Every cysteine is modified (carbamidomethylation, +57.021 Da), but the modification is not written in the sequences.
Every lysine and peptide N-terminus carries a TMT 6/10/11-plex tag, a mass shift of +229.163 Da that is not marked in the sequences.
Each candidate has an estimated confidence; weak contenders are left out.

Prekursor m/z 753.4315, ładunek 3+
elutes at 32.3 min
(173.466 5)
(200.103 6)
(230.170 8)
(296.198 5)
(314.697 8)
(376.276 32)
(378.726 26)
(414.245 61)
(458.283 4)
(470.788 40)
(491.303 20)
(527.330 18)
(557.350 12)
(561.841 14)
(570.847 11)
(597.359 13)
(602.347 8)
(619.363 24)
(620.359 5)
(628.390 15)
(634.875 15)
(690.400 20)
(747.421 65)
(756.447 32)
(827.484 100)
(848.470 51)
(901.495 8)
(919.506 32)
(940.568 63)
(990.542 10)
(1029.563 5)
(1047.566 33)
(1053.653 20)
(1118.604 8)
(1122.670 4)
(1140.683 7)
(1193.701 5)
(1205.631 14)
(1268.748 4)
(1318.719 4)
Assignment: VEVAQALLSAGAATGAQDK (almost certain)
Chemical formula: C92[13C]8H170N24[15N]2O32
Calculated mass: 2257.2684 Da
Error: +1.9 ppm
Bond coverage: 17 of 18
Organism: Chlamydomonas reinhardtii
Neutral mass: 2257.273 Da
Stretches of unproven order: V1-E2
Peak identities:
b6 827.48
y5 747.42
b7 940.57
y6 848.47
y9 1047.57
b5 756.45
y7 919.51
y1 376.28
y3 619.36
b8 1053.65
y4 690.40
y2 491.30
b4 628.39
y11 1205.63
b3 557.35
y8 990.54
y10 1118.60
cleaved tag 230.17
y7-H2O 901.50
b9 1140.68
AQ internal 200.10
b10-H2O 1193.70
y9-H2O 1029.56
b2 458.28
b9-H2O 1122.67
b11 1268.75
y12 1318.72

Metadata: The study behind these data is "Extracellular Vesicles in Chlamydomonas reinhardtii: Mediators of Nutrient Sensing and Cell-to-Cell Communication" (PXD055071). Organism of origin: Chlamydomonas reinhardtii. Sample conditions: material: extracellular vesicles from culture medium. Enzyme used for proteolysis: trypsin. These are HCD spectra acquired on Orbitrap Fusion.